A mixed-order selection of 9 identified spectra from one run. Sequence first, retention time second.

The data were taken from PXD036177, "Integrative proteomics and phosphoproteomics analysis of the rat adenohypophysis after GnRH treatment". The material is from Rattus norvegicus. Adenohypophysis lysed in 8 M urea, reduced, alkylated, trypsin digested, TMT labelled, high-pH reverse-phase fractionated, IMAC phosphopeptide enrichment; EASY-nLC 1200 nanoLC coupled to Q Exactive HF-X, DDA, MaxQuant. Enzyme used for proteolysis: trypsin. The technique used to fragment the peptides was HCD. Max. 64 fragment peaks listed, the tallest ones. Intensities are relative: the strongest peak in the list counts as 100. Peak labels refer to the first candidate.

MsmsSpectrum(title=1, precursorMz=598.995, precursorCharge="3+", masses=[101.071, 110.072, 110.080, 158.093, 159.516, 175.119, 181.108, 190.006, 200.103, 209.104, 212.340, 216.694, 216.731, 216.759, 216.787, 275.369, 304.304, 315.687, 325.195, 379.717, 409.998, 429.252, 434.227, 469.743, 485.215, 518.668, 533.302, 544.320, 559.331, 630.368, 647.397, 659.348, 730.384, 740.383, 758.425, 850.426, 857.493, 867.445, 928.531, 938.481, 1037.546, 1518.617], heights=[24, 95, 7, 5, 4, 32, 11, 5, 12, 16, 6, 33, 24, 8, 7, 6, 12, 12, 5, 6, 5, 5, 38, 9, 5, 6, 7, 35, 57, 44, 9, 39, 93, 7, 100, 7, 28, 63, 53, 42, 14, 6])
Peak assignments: 175.12: y1 +R; 544.32: y4 +QQL; 659.35: y5 +D; 730.38: y6 +A; 867.45: y7 +H; 434.23: y7²⁺; 938.48: y8 +A; 469.74: y8²⁺; 1037.55: y9 +V; 559.33: b3 +[+229.1629]-SLE; 630.37: b4 +A; 758.43: b5 +Q; 857.49: b6 +V; 928.53: b7 +A; 533.30: b8²⁺ +H; 158.09: y1-NH3; 850.43: y7-NH3; 181.11: int(AH-CO); 200.10: int(AQ); 209.10: int(AH); 101.07: imm. Q; 110.07: imm. H
Ranked matches:
1. [+229.1629]-SLEAQVAHADQQLR | very high
RT (min): 29.2

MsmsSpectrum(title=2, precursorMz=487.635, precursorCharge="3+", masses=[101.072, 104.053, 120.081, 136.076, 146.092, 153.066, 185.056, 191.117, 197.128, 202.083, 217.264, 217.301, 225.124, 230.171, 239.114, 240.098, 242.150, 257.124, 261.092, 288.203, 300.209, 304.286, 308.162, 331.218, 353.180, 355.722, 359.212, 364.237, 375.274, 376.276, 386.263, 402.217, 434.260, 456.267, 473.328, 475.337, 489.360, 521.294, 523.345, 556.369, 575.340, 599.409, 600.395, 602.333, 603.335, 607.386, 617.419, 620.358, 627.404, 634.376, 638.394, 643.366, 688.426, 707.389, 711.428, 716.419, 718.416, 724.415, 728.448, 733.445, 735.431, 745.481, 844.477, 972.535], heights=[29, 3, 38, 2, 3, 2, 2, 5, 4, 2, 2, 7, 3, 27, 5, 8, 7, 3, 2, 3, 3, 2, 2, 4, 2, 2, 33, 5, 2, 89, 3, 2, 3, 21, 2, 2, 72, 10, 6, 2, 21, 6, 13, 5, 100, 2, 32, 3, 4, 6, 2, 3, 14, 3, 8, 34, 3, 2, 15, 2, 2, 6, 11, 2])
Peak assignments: 376.28: y1 +K[+229.1629]; 489.36: y2 +L; 617.42: y3 +Q; 745.48: y4 +Q; 359.21: b1 +[+229.1629]-E; 456.27: b2 +P; 603.34: b3 +F; 716.42: b4 +L; 844.48: b5 +Q; 972.54: b6 +Q; 599.41: y3-H2O; 600.40: y3-NH3; 728.45: y4-NH3; 331.22: a1; 575.34: a3; 688.43: a4; 242.15: int(LQ); 257.12: int(QQ); 101.07: imm. Q; 120.08: imm. F; 230.17: whole tag
Ranked matches:
1. [+229.1629]-EPFLQQLK[+229.1629] | very high
RT (min): 44.2

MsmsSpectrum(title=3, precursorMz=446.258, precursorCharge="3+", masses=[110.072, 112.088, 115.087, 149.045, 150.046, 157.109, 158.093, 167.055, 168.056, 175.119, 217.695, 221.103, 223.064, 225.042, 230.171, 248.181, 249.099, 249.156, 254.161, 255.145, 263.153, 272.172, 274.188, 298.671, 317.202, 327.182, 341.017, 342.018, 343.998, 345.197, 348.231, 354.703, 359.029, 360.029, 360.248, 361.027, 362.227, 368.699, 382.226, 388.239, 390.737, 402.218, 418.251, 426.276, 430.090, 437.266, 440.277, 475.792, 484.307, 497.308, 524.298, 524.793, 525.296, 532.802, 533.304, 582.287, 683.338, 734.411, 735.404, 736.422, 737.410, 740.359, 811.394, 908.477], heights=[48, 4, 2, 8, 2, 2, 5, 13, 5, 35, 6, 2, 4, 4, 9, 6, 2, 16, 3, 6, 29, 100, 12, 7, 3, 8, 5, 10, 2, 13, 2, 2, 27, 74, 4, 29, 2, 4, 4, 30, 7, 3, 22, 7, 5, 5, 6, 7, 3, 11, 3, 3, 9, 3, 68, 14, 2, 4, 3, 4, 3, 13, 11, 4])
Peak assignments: 175.12: y1 +R; 272.17: y2 +P; 362.23: b4²⁺; 390.74: b5²⁺ +G; 475.79: b7²⁺ +VA; 533.30: b8²⁺ +D; 157.11: y1-H2O; 158.09: y1-NH3; 254.16: y2-H2O; 255.15: y2-NH3; 382.23: b5-NH3²⁺; 524.30: b8-H2O²⁺; 524.79: b8-NH3²⁺; 110.07: imm. H; 112.09: imm. R-NH3; 230.17: whole tag
Ranked matches:
1. [+229.1629]-RHTVGVADPR | high
RT (min): 8.4

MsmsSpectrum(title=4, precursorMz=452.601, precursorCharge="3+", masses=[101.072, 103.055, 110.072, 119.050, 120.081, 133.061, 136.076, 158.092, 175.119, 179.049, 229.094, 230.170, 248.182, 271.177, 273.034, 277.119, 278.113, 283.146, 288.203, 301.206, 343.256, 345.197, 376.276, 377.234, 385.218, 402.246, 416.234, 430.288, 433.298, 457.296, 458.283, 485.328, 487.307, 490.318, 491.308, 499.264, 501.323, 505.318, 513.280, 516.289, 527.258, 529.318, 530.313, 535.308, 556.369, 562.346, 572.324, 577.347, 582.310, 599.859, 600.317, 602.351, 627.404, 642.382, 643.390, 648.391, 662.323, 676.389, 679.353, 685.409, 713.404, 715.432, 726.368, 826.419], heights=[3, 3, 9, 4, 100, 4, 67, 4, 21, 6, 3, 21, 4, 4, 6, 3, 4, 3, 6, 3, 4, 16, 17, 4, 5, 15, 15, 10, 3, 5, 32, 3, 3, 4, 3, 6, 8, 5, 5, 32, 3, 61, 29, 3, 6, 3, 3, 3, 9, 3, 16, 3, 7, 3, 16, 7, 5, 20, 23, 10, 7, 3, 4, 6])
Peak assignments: 175.12: y1 +R; 288.20: y2 +L; 402.25: y3 +N; 643.39: y5 +LQ; 301.21: b1 +[+229.1629]-A; 416.23: b2 +D; 600.32: b4 +PS; 713.40: b5 +I; 158.09: y1-NH3; 271.18: y2-NH3; 385.22: y3-NH3; 582.31: b4-H2O; 572.32: a4; 685.41: a5; 101.07: imm. Q; 230.17: whole tag
Ranked matches:
1. [+229.1629]-ADPSILQNLR | very high
RT (min): 40.8

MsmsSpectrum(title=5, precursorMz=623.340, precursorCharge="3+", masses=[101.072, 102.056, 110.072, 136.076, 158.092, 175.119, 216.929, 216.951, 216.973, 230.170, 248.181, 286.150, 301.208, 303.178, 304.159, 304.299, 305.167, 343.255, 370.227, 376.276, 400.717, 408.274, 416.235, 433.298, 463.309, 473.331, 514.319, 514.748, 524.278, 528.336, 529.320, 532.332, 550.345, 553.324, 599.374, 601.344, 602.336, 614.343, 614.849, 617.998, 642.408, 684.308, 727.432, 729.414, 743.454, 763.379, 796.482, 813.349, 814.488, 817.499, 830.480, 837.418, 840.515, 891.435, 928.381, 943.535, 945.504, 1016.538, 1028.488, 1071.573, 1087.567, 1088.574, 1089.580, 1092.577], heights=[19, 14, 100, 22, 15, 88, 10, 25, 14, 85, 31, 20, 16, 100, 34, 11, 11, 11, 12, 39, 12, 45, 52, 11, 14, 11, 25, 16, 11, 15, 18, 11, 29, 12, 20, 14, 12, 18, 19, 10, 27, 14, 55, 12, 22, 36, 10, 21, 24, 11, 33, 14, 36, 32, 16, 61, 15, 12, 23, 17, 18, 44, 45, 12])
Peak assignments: 175.12: y1 +R; 763.38: y6; 891.44: y7 +Q; 1028.49: y8 +H; 514.75: y8²⁺; 528.34: b4; 599.37: b5 +A; 727.43: b6 +Q; 840.52: b7 +I; 553.32: b9²⁺ +HQ; 158.09: y1-NH3; 101.07: imm. Q; 110.07: imm. H; 230.17: whole tag
Ranked matches:
1. [+229.1629]-VAAGAQIHQSLLC[+57.0215]DR | very high
Looks chimeric with: [+229.1629]-ADLLTAEQR/2 at m/z 623.36, with 303.18: y2; 416.24: b2; 529.32: b3; 642.41: b4; 743.45: b5; 814.49: b6; 830.48: y7; 943.54: b7; 945.50: y8
RT (min): 29.8

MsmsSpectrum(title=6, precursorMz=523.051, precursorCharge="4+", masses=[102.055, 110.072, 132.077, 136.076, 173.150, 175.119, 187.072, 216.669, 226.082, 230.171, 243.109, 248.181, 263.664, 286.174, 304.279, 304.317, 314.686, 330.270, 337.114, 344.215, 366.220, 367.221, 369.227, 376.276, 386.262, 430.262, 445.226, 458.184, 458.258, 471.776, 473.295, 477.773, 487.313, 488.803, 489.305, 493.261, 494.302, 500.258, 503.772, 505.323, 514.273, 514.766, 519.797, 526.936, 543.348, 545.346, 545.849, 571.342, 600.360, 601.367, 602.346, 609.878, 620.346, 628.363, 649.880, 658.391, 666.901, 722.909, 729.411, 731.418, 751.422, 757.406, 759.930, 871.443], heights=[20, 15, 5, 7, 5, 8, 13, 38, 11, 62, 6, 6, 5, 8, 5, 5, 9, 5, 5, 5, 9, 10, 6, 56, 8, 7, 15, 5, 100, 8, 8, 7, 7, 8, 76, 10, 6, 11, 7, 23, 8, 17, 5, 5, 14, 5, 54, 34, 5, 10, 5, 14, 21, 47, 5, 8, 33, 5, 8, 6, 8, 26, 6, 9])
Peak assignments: 376.28: y1 +K[+229.1629]; 505.32: y2 +E; 620.35: y3 +D; 489.31: y4²⁺ +K[+229.1629]; 545.85: y5²⁺ +I; 609.88: y6²⁺ +Q; 666.90: y7²⁺ +N; 731.42: y8²⁺ +E; 759.93: y9²⁺ +G; 344.22: b2 +[+229.1629]-GG; 458.26: b3 +N; 571.34: b4 +L; 628.36: b5 +G; 757.41: b6 +E; 871.44: b7 +N; 487.31: y2-H2O; 601.37: y6-NH3²⁺; 658.39: y7-NH3²⁺; 722.91: y8-NH3²⁺; 751.42: y9-NH3²⁺; 430.26: a3; 543.35: a4; 729.41: a6; 187.07: int(GE); 243.11: int(NQ); 473.30: int(K[+229.1629]D); 102.06: imm. E; 230.17: whole tag
Ranked matches:
1. [+229.1629]-GGNLGENQIK[+229.1629]DEK[+229.1629] | very high
RT (min): 25.1

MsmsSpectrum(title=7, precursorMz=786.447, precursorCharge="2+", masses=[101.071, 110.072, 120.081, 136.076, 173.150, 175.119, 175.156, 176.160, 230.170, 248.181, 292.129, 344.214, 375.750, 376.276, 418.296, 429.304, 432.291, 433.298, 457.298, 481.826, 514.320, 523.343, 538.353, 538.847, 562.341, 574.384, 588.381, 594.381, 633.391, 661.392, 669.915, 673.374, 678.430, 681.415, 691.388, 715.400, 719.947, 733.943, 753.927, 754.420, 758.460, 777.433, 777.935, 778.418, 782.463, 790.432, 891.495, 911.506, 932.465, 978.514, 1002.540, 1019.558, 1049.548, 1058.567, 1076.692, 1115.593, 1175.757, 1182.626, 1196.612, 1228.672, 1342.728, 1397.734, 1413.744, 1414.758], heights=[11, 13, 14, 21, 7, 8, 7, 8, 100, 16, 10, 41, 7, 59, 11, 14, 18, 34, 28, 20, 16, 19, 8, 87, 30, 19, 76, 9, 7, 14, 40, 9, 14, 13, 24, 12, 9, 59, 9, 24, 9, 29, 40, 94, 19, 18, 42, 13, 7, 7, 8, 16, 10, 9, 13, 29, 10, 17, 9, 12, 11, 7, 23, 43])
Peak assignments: 376.28: y1 +K[+229.1629]; 523.34: y2 +F; 594.38: y3 +A; 681.42: y4 +S; 782.46: y5 +T; 911.51: y6 +E; 1058.57: y7 +F; 1115.59: y8 +G; 1228.67: y9 +L; 344.21: b1 +[+229.1629]-N; 457.30: b2 +L; 514.32: b3 +G; 661.39: b4 +F; 790.43: b5 +E; 978.51: b7 +TS; 1049.55: b8 +A; 1196.61: b9 +F; 429.30: a2; 633.39: a4; 777.43: precursor-H2O²⁺; 777.94: precursor-NH3²⁺; 120.08: imm. F; 230.17: whole tag
Ranked matches:
1. [+229.1629]-NLGFETSAFK[+229.1629] | very high
RT (min): 43.9

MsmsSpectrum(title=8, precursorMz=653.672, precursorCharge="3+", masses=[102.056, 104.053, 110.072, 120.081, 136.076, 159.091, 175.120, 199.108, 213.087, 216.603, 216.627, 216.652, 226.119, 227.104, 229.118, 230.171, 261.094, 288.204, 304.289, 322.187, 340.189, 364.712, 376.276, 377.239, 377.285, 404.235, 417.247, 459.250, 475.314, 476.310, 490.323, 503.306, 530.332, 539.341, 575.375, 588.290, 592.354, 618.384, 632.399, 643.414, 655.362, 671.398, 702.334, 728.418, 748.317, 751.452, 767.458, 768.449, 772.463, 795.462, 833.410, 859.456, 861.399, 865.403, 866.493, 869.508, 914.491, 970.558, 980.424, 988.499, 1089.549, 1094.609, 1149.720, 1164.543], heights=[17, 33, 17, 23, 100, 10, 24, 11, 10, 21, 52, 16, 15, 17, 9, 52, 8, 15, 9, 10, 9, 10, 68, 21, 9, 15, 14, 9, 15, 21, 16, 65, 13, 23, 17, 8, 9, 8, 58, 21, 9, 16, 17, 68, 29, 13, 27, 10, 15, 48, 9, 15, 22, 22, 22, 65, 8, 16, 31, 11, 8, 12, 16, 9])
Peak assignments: 175.12: y1 +R; 322.19: y2 +F; 459.25: y3 +H; 588.29: y4 +E; 702.33: y5 +N; 865.40: y6 +Y; 980.42: y7 +D; 1164.54: y9 +AL; 377.24: b1 +[+229.1629]-F; 476.31: b2 +V; 575.38: b3 +V; 632.40: b4 +G; 795.46: b5 +Y; 866.49: b6 +A; 1094.61: b8 +LD; 102.06: imm. E; 110.07: imm. H; 120.08: imm. F; 136.08: imm. Y; 230.17: whole tag
Ranked matches:
1. [+229.1629]-FVVGYALDYNEHFR | very high
RT (min): 46.8

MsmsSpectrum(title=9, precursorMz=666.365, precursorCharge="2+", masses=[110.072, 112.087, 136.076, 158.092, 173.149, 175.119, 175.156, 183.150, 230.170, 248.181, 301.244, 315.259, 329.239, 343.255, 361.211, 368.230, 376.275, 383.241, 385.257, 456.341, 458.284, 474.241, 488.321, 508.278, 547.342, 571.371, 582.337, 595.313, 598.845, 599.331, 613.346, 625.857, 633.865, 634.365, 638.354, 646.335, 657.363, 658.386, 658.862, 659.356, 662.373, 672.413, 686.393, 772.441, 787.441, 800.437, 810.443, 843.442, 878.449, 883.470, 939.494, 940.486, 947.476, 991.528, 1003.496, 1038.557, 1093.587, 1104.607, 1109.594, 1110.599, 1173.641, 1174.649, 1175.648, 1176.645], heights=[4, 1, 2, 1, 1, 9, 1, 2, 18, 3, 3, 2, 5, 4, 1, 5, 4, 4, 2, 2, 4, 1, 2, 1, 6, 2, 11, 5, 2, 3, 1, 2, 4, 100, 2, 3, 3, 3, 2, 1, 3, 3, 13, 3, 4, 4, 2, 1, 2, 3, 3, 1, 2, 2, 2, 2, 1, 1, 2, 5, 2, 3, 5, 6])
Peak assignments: 175.12: y1 +R; 385.26: y3 +PL; 646.34: y5 +NM[+15.9949]; 1003.50: y8 +ELD; 329.24: b1 +[+229.1629]-V; 458.28: b2 +E; 571.37: b3 +L; 686.39: b4 +D; 800.44: b5 +N; 947.48: b6 +M[+15.9949]; 158.09: y1-NH3; 368.23: y3-NH3; 582.34: y5-CH4SO; 810.44: y7-CH4SO; 939.49: y8-CH4SO; 883.47: b6-CH4SO; 301.24: a1; 772.44: a5; 634.37: precursor-CH4SO²⁺; 657.36: precursor-H2O²⁺; 112.09: imm. R-NH3; 230.17: whole tag
Ranked matches:
1. [+229.1629]-VELDNM[+15.9949]PLR | very high
RT (min): 30.7